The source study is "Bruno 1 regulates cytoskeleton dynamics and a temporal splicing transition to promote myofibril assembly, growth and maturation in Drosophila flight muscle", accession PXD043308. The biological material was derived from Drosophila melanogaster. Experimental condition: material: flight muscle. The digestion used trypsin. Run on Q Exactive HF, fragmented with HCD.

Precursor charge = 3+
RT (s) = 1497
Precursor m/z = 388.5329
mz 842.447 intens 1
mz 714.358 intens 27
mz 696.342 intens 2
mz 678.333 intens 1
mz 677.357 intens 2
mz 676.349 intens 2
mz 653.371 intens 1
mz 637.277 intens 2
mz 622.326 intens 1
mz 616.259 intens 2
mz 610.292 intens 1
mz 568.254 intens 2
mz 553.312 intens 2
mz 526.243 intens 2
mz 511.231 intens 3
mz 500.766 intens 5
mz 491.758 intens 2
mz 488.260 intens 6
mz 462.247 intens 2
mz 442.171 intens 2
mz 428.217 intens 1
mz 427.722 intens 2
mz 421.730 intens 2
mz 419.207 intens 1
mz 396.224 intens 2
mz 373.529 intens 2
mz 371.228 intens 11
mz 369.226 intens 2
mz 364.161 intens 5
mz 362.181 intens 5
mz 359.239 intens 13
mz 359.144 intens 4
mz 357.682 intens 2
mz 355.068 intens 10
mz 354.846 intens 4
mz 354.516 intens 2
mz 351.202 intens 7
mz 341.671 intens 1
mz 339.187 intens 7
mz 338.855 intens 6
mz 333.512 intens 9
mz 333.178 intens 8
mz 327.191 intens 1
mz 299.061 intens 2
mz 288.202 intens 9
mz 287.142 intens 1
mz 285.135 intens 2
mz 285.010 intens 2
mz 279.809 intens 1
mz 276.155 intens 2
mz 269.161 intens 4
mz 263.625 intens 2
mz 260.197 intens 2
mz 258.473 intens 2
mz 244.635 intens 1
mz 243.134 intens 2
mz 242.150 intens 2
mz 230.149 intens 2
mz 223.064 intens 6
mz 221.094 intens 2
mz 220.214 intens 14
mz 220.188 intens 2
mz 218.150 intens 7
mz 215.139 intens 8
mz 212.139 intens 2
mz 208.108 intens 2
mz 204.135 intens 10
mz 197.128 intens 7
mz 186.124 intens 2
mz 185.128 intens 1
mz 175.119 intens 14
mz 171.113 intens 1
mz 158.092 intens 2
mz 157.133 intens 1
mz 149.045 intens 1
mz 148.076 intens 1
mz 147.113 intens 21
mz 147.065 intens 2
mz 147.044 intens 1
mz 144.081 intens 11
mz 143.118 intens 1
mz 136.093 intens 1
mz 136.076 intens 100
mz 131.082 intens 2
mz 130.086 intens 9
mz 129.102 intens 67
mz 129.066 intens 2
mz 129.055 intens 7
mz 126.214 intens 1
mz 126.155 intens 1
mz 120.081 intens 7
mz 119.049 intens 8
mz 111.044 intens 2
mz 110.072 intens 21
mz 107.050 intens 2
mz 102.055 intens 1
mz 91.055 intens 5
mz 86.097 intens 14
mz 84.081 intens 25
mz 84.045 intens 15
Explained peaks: 84.045: immonium E-H2O, 84.081: immonium K-NH3, 102.055: immonium E, 110.072: immonium H, 120.081: immonium F, 129.102: y1-H2O, 130.086: y1-NH3, 136.076: immonium Y, 147.113: y1, 186.124: y2-H2O, 204.135: y2, 221.094: b2, 244.635: y4++, 351.202: y3, 357.682: y6++, 364.161: internal PEH, 421.730: y7++, 488.260: y4, 491.758: y9-H2O++, 500.766: y9++, 511.231: internal PEHF, 568.254: internal PEHFG, 696.342: y6-H2O, 714.358: y6, 842.447: y7
Sequence: YGTKPEHFGK - confident
Modified residues: none; Theoretical neutral mass: 1162.5771 Da; Backbone bonds with an ion: 8 of 9; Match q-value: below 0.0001